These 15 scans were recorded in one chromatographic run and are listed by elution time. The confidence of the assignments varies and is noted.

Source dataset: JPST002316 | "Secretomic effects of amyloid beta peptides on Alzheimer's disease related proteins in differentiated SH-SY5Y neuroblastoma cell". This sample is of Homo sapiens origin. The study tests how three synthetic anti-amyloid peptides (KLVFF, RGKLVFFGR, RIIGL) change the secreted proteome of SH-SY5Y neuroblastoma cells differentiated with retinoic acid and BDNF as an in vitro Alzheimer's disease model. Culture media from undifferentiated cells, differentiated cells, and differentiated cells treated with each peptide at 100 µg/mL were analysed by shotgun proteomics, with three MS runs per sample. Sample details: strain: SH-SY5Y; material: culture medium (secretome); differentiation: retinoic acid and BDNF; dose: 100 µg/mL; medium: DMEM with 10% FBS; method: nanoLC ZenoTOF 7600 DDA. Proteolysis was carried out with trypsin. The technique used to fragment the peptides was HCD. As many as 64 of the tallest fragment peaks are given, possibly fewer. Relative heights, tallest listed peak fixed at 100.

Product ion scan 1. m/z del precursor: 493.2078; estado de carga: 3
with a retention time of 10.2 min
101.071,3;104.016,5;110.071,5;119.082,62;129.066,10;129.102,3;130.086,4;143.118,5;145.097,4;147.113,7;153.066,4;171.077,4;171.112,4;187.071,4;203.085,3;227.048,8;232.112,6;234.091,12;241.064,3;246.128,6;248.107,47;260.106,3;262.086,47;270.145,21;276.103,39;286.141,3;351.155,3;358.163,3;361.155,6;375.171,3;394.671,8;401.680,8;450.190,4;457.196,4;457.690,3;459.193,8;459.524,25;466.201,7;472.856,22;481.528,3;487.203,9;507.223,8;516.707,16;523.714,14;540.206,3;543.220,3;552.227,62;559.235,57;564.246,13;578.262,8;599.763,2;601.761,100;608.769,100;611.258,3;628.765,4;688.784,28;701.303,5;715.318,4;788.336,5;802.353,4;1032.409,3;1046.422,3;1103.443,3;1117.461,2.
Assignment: TC(+57.02)VADESHAGC(+57.02)E(+14.02)K
Chance of being right: 0.40
Runners-up: TC(+57.02)VAD(+14.02)ESHAGC(+57.02)EK - 0.30; TC(+57.02)VADE(+14.02)SHAGC(+57.02)EK - 0.20; something else - 0.10
Organism: Bos taurus
Peak labels, taking the likeliest candidate: immonium H 110.071; y1-H2O+ 129.102; y1-NH3+ 130.086; y1+ 147.113; a2+ 234.091; b2+ 262.086; int. VAD 286.141; y6++ 358.163; b3+ 361.155; y7++ 401.680; y8-H2O++ 457.196; y8-NH3++ 457.690; y12+++ 459.524; y8++ 466.201; parent-H2O+++ 487.203; y4+ 507.223; y9++ 523.714; y10++ 559.235; y5+ 578.262; y11-H2O++ 599.763; y11++ 608.769; y12++ 688.784; y6+ 715.318; y7+ 802.353; y9+ 1046.422; y10+ 1117.461

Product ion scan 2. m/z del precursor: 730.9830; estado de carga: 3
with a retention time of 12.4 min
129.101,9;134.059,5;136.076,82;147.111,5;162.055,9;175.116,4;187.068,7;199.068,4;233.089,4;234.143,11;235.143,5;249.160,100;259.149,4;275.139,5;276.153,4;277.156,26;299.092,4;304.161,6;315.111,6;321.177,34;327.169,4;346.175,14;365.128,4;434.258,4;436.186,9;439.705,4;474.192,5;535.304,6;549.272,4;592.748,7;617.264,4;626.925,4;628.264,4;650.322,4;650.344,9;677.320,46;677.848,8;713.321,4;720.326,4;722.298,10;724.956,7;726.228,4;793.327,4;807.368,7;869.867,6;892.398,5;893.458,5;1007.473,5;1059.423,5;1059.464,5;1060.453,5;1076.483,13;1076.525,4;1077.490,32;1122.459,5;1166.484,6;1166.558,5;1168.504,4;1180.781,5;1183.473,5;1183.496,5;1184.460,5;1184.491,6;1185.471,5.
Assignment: YR(+14.02)NPSNC(+57.02)YGEESNAVC(+57.02)EK
Chance of being right: 0.30
Runners-up: something else - 0.70
Peak labels: y1-H2O+ 129.101; immonium Y 136.076; y1+ 147.111; y2+ 276.153; y3+ 436.186; b10++ 628.264; y6+ 720.326; b13++ 793.327; y7+ 807.368; b15-NH3++ 869.867; y10+ 1122.459

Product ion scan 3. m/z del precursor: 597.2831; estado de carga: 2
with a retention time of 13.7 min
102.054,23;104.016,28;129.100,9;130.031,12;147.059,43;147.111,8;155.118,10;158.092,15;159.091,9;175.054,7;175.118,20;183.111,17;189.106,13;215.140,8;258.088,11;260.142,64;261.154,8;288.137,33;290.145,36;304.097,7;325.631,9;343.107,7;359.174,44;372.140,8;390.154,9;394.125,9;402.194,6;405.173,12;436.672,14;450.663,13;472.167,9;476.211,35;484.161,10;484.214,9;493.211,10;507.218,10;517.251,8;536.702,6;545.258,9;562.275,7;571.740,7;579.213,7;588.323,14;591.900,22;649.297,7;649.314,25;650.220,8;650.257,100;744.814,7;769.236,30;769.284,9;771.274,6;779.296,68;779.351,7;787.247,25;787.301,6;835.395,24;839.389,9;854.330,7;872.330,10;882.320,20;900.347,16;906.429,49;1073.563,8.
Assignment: C(+71.04)LAWSSEQAK
Chance of being right: 0.60
Runners-up: something else - 0.40
Peak labels: immonium E 102.054; a1+ 147.059; y1+ 147.111; immonium W 159.091; a2+ 260.142; b2+ 288.137; b3+ 359.174; b4+ 545.258; y6+ 649.314; y7+ 835.395; y8+ 906.429

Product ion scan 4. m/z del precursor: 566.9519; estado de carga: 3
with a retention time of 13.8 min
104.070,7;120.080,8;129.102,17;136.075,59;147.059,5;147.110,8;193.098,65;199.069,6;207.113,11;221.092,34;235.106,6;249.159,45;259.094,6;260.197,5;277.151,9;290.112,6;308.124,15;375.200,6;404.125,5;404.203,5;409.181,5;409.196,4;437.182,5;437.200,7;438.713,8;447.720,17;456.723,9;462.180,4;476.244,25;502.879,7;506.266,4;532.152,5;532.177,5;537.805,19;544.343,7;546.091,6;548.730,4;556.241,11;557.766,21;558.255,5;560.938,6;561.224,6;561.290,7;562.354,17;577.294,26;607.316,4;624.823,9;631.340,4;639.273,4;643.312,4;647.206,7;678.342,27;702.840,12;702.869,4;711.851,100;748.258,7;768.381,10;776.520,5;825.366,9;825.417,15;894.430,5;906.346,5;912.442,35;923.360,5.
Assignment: YIC(+71.04)DNQDTISSKLK
Chance of being right: 0.40
Runners-up: something else - 0.60
Peak labels: y1-H2O+ 129.102; immonium Y 136.075; a2+ 249.159; y2+ 260.197; b2+ 277.151; int. C(+71.04)DN 404.125; int. C(+71.04)DNQ 532.177; y5-H2O+ 544.343; parent-H2O+++ 560.938; y5+ 562.354; y11++ 624.823; y12-H2O++ 702.840; y12++ 711.851; y13++ 768.381; b7-NH3+ 906.346; b7+ 923.360

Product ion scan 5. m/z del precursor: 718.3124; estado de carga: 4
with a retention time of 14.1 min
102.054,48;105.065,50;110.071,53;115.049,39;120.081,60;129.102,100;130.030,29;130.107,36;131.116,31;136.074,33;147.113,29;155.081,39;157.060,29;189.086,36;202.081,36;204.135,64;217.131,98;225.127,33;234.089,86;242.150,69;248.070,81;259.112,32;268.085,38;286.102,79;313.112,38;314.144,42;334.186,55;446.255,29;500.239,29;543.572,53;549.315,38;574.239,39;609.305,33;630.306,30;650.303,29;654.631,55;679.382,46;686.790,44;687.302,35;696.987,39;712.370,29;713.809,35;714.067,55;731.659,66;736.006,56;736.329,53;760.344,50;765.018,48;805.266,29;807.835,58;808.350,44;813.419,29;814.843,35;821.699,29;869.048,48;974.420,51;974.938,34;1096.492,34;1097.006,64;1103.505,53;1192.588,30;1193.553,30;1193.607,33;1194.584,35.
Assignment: SC(+57.02)ESNSPFPVHPGTPEC(+71.04)C(+57.02)THEGLEK
Chance of being right: 0.40
Runners-up: something else - 0.60
Peak labels: immonium E 102.054; immonium H 110.071; immonium F 120.081; y1-H2O+ 129.102; y1+ 147.113; b2+ 248.070; int. PVH 334.186; y4+ 446.255; y14+++ 543.572; y9++ 574.239; y17+++ 654.631; y11++ 687.302; y6+ 712.370; parent-H2O++++ 713.809; parent-NH3++++ 714.067; y19+++ 736.006; y20+++ 765.018; y7+ 813.419; y14++ 814.843; y19++ 1103.505

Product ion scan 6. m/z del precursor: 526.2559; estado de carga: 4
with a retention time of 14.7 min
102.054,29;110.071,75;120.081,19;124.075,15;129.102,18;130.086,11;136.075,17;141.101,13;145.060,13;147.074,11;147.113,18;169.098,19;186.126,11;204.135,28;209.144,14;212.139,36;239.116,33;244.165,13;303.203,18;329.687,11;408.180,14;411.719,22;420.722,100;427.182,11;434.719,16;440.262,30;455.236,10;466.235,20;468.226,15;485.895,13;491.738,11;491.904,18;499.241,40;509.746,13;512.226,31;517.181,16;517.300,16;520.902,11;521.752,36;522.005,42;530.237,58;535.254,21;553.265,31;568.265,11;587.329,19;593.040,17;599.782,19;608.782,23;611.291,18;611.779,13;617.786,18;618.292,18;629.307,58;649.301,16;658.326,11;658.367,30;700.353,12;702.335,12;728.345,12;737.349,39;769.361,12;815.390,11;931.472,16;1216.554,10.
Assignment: HTFSGVASVE(-18.01)SSSGEAFHVGK
Chance of being right: 0.55
Runners-up: HTFSGVAS(-18.01)VESSSGEAFHVGK - 0.30; something else - 0.15
Organism: Bos taurus
Peak labels, taking the likeliest candidate: immonium E 102.054; immonium H 110.071; immonium F 120.081; y1-H2O+ 129.102; y1-NH3+ 130.086; int. SG 145.060; y1+ 147.113; y2-H2O+ 186.126; y2+ 204.135; b2+ 239.116; y3+ 303.203; y6++ 329.687; b9-H2O++ 434.719; y4+ 440.262; y9++ 466.235; y14+++ 468.226; y15+++ 491.904; b10++ 499.241; y10++ 509.746; b5-H2O+ 512.226; parent-H2O++++ 521.752; parent-NH3++++ 522.005; b5+ 530.237; y11++ 553.265; y5+ 587.329; y12-H2O++ 599.782; y12++ 608.782; b6-H2O+ 611.291; b6+ 629.307; b14-H2O++ 649.301; y13++ 658.326; y6+ 658.367; b7+ 700.353; y15-H2O++ 728.345; y15++ 737.349; b8-H2O+ 769.361; y17++ 815.390; y9+ 931.472; y12+ 1216.554

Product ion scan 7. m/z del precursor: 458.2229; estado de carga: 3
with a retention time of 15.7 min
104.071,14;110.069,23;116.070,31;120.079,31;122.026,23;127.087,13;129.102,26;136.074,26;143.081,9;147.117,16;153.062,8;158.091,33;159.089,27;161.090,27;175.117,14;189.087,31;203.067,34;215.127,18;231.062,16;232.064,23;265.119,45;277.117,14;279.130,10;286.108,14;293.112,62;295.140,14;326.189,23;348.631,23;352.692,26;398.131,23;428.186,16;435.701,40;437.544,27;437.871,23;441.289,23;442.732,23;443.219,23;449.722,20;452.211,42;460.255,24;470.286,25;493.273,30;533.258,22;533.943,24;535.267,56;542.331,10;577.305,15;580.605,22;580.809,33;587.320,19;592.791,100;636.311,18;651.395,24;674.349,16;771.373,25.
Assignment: TSDANIN(-17.03)WNNLK
Chance of being right: 0.30
Runners-up: something else - 0.70
Peak labels: y1-H2O+ 129.102; immonium W 159.089; a2+ 161.090; b2+ 189.087; b3-H2O+ 286.108; y7++ 442.732; parent-H2O+++ 452.211; y9++ 535.267; y10++ 592.791; y11++ 636.311; y5+ 674.349; y6+ 771.373

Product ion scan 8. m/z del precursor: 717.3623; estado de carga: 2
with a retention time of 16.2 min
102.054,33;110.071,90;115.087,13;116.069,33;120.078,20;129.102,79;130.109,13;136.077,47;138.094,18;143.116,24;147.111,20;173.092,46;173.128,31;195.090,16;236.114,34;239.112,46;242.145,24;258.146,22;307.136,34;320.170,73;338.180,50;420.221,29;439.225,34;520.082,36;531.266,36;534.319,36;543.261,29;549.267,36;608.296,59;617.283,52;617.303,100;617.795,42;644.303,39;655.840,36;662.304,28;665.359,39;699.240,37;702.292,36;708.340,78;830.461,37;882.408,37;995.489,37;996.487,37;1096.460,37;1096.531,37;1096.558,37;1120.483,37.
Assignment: no confident match

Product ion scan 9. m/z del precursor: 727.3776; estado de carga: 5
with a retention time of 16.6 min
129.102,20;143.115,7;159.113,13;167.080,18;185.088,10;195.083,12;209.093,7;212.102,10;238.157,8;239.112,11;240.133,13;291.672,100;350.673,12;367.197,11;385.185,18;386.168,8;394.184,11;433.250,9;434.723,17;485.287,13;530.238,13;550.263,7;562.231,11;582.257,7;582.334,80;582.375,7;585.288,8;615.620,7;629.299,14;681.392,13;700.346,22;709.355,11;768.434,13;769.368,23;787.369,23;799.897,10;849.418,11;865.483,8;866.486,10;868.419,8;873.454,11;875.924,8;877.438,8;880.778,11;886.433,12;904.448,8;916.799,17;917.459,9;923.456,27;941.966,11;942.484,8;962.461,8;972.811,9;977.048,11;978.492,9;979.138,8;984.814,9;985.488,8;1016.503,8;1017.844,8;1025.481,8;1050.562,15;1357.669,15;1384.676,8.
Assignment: HTFSGVASVESSSGEAFH(+57.02)VGKTPIVGQPSIPGGPVR
Chance of being right: 0.20
Runners-up: HTFSGVASVESSSGEAFHVGK(+57.02)TPIVGQPSIPGGPVR - 0.15; something else - 0.65
Peak labels, taking the likeliest candidate: int. PGG 212.102; b2+ 239.112; y6++ 291.672; b7++ 350.673; b8-H2O++ 385.185; b8++ 394.184; b9-H2O++ 434.723; y5+ 485.287; b5+ 530.238; y6+ 582.334; b6+ 629.299; b7+ 700.346; b8-H2O+ 769.368; b8+ 787.369; b9-H2O+ 868.419; y26+++ 873.454; b9+ 886.433; y19++ 977.048; y29+++ 978.492; b30+++ 1017.844

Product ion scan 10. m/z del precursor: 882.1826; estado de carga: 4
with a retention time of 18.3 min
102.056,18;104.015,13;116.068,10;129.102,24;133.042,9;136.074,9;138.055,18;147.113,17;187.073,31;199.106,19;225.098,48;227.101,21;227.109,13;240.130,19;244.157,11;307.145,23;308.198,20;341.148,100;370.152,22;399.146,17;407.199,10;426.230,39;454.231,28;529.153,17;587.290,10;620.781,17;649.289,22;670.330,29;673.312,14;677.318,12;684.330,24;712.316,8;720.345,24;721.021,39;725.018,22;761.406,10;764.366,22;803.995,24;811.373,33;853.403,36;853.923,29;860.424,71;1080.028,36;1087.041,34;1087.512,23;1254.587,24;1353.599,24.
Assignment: SHC(+71.04)IAEVEKDAIPENLPPLTADFAEDKDVC(+57.02)K
Chance of being right: 0.40
Runners-up: something else - 0.60
Peak labels: immonium E 102.056; y1-H2O+ 129.102; immonium C(cam) 133.042; y1+ 147.113; b2+ 225.098; y2+ 307.145; int. LPP 308.198; int. PEN 341.148; b3+ 399.146; int. IPEN 454.231; y11++ 649.289; b12++ 684.330; b6+ 712.316; y19+++ 720.345; y6+ 764.366; b7+ 811.373; y15++ 853.403; y30++++ 860.424; y19++ 1080.028; b11+ 1254.587

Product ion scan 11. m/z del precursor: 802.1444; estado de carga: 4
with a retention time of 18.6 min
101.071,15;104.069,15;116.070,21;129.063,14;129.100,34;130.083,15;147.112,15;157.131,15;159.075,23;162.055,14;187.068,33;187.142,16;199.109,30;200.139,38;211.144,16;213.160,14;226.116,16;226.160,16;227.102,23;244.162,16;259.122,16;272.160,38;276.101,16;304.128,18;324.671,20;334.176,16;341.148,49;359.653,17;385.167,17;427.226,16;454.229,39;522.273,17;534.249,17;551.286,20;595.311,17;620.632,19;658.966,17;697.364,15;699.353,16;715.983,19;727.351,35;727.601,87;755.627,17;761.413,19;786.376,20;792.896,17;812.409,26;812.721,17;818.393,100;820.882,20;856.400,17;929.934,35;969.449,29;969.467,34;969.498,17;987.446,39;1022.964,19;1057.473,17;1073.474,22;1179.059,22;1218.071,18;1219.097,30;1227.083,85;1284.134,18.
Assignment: no reliable match

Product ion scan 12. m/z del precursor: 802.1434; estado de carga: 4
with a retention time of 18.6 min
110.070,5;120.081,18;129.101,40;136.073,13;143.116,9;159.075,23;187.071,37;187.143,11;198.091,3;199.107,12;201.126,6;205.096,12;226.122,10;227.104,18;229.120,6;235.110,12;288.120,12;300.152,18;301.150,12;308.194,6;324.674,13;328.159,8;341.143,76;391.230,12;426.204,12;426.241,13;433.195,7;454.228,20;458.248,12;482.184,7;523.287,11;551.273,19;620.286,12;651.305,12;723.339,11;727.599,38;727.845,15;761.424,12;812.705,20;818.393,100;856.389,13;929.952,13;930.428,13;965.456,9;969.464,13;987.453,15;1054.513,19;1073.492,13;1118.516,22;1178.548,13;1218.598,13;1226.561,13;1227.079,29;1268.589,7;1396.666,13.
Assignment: DAIPENLPPLTADFAEDKD(+14.02)VC(+57.02)KNYQEAK
Chance of being right: 0.15
Runners-up: DAIPENLPPLTADFAEDKDVC(+57.02)KNYQE(+14.02)AK - 0.15; DAIPENLPPLTADFAEDKDVC(+57.02)K(+14.02)NYQEAK - 0.05; something else - 0.65
Peak labels, taking the likeliest candidate: immonium F 120.081; y1-H2O+ 129.101; immonium Y 136.073; a2+ 159.075; b2+ 187.071; int. PE-CO 199.107; y2-NH3+ 201.126; int. PE 227.104; y4-H2O++ 229.120; int. TAD 288.120; b3+ 300.152; int. LPP 308.194; int. PEN 341.143; int. IPEN 454.228; y15+++ 620.286; y21+++ 818.393; y14++ 856.389; y15++ 929.952; b18++ 969.464; y16++ 987.453; y18++ 1073.492; y20++ 1178.548; b22-H2O++ 1218.598; y21++ 1227.079; y10+ 1268.589; y11+ 1396.666

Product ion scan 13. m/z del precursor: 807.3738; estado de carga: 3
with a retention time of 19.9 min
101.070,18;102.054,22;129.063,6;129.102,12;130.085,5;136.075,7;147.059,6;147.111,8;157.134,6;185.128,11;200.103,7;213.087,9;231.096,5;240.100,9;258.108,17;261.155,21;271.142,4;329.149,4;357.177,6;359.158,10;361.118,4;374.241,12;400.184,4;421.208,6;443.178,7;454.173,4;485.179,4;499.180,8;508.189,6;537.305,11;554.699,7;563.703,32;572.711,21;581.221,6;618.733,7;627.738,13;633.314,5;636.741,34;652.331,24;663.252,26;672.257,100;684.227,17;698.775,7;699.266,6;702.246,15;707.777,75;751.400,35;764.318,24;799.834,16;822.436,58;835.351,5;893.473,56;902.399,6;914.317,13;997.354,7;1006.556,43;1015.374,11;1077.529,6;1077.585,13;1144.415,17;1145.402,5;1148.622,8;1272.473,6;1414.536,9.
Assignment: none found

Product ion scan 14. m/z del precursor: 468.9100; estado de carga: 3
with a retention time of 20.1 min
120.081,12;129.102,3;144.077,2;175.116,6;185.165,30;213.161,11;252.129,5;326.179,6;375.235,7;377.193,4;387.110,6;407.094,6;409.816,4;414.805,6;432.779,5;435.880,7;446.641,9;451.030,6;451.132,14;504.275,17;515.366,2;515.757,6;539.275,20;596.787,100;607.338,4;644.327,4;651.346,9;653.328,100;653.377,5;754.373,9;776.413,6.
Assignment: VLDQYIFELSR plus a sodium ion in place of a proton (+21.982 Da), site not determined
Chance of being right: 0.90
Runners-up: none in contention
Organism: Bos taurus
Peak labels: immonium F 120.081; y1+ 175.116; a2+ 185.165; b2+ 213.161; y5++ 326.179; y3+ 375.235; y4+ 504.275; y9++ 596.787; y10-H2O++ 644.327; y5+ 651.346; y10++ 653.328; b6+ 754.373

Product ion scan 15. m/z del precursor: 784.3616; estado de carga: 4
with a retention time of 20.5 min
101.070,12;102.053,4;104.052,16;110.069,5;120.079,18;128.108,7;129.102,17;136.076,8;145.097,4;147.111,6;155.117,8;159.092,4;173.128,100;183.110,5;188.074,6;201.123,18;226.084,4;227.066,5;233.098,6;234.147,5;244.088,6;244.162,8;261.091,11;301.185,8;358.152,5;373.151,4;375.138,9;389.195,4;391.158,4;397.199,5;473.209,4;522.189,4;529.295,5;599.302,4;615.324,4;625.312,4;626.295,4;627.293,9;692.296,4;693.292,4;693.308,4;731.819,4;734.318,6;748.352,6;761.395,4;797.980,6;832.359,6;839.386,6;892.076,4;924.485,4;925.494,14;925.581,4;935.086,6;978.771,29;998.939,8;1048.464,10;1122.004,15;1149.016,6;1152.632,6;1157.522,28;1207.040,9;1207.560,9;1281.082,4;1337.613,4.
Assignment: VGKGDSGQYTC(+71.04)QATNDVGKDM(+15.99)C(+57.02)SAQLSVK
Chance of being right: 0.35
Runners-up: something else - 0.65
Peak labels: immonium Q 101.070; immonium M 104.052; a2+ 129.102; immonium Y 136.076; y1+ 147.111; b14++ 734.318; y20+++ 748.352; b20++ 1048.464; b21++ 1122.004